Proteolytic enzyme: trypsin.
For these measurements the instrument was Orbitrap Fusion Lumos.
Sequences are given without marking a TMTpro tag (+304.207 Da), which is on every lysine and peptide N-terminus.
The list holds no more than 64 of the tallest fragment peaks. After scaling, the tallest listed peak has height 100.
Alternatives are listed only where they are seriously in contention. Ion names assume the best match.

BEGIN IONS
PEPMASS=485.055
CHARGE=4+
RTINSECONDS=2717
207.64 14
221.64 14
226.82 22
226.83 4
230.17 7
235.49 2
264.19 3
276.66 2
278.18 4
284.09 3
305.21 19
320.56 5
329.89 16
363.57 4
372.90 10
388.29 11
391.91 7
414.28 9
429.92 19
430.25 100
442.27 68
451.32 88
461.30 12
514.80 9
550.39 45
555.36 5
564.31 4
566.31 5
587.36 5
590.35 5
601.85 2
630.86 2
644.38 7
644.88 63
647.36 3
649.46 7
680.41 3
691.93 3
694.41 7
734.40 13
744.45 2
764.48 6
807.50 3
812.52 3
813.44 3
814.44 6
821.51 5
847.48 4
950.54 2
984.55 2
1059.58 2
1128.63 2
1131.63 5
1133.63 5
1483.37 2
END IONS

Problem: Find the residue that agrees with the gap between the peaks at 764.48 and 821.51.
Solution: The gap comes to 57.03. The residue that fits is glycine (G), residue mass 57.02.

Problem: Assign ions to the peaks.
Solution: 451.32: y1, 550.39: y2, 649.46: y3, 764.48: y4, 821.51: y5, 950.54: y6, 691.93: y7^2, 442.27: b1, 221.64: b1^2, 555.36: b2, 278.18: b2^2, 329.89: b3^3, 372.90: b4^3, 587.36: b5^2, 391.91: b5^3, 644.88: b6^2, 430.25: b6^3, 694.41: b7^2, 414.28: a1, 734.40: internal KEGD, 305.21: cleaved tag

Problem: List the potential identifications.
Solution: HIKEGDVVK [99%]

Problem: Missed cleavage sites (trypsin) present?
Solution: Missed cleavage count: 1; located after K3.

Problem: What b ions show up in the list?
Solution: b1, b2, b3, b4, b5, b6 and b7.

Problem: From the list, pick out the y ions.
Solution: y1, y2, y3, y4, y5, y6 and y7.